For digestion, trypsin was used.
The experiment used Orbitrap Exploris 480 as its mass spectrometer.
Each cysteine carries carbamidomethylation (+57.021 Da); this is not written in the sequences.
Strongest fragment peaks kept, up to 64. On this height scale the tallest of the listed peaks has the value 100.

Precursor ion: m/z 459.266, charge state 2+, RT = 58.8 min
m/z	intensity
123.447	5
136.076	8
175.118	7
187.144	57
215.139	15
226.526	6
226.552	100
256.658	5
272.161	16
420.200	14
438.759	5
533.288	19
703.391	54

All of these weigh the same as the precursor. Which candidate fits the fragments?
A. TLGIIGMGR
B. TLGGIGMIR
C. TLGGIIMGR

The answer is A.

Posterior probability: 99%
Fragment matches:
y1 175.118
y4 420.200
y5 533.288
y7 703.391
b2 215.139
b3 272.161
a2 187.144